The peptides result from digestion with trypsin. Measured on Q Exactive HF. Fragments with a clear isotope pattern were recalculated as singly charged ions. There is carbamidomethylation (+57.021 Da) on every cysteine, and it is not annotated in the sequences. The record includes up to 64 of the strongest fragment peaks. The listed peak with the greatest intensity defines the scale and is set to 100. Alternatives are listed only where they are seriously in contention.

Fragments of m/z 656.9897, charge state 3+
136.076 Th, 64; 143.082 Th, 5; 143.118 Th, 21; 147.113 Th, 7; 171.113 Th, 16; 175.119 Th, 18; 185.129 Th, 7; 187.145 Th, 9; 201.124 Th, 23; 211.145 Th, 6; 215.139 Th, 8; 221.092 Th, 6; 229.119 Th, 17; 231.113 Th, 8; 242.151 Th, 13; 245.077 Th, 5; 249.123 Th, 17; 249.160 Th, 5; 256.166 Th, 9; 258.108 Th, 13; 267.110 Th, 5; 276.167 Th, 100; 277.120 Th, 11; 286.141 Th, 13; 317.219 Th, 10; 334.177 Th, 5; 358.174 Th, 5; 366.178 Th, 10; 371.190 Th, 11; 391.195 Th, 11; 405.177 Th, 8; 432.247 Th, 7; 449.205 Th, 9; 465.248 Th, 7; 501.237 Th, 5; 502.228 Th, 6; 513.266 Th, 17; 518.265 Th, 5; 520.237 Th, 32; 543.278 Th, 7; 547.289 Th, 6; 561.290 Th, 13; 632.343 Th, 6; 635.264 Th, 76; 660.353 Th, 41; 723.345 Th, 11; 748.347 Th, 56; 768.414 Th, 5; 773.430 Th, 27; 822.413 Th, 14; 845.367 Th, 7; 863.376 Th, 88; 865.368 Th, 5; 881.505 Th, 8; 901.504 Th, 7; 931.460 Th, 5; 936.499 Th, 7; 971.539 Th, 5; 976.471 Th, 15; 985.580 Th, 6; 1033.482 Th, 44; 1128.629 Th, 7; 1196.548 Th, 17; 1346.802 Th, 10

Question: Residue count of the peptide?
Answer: It contains 17 residues.

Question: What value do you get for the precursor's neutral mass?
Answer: Multiplying (m/z − 1.00728) by 3 gives a neutral mass of 1967.947 Da.

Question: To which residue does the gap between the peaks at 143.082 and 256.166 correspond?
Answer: The gap comes to 113.084. The residue that fits is leucine or isoleucine (L/I), residue mass 113.084.

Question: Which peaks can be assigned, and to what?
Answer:
136.076 imm(Y)
143.082 b2
143.118 internal GL-CO
171.113 internal GL
175.119 y1
185.129 internal AL
201.124 internal LD-CO
221.092 internal YG
229.119 internal LD
242.151 internal LQ
245.077 internal DE
249.123 internal EF-CO
256.166 b3
258.108 internal QE
276.167 y2
277.120 internal EF
286.141 internal GLD
334.177 internal LYG
391.195 y3
405.177 internal QEF
449.205 internal YGLD
502.228 y4-H2O
513.266 b5
518.265 internal LQEF
520.237 y4
635.264 y5
748.347 y6
845.367 y7-H2O
863.376 y7
1033.482 y9
1196.548 y10

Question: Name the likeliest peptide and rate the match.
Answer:
#1 AALQEFLYGLDLDEDTR: 99%

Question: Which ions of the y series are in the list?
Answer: y1, y2, y3, y4, y5, y6, y7, y9 and y10.

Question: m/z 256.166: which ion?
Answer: Assignment for m/z 256.166: b3, i.e. the first 3 residues (AAL), charge 1+.